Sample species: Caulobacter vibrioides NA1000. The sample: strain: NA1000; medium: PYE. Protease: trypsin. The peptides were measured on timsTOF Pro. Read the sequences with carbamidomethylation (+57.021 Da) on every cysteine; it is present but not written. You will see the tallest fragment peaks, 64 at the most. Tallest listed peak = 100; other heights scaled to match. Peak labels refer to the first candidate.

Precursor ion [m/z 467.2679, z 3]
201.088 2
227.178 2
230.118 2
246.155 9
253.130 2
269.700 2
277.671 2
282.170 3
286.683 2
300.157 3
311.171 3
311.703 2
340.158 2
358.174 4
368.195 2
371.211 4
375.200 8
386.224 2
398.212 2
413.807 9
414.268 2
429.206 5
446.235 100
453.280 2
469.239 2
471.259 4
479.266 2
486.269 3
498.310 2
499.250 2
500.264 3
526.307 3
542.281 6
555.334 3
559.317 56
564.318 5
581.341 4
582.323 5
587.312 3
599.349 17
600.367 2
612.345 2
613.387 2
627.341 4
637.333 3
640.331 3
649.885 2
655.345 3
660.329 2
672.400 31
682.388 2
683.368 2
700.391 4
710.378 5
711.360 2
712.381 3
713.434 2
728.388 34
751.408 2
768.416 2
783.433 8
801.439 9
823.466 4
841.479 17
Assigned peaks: 246.155 = y2 +AR; 375.200 = y3 +E; 446.235 = y4 +A; 559.317 = y5 +I; 672.400 = y6 +L; 801.439 = y7 +E; 649.885 = y12²⁺; 486.269 = b5; 599.349 = b6 +L; 728.388 = b7 +E; 841.479 = b8 +L; 358.174 = y3-NH3; 429.206 = y4-NH3; 783.433 = y7-H2O; 469.239 = b5-NH3; 581.341 = b6-H2O; 582.323 = b6-NH3; 710.378 = b7-H2O; 711.360 = b7-NH3; 823.466 = b8-H2O; 201.088 = internal-AE; 300.157 = internal-GLE
ID: TKAQGLELIAEAR (confidence 99%)
PTMs: none; Chemical formula: C60H106N18O20; Matched intensity: 74%; Bonds covered: 8 of 12; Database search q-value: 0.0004; Source protein: Vitamin B12 receptor (CCNA_01826, A0A0H3C7I0); Location: 515-527; Organism: Caulobacter vibrioides; Order not fixed by the main ion series: K2-G5, A12-R13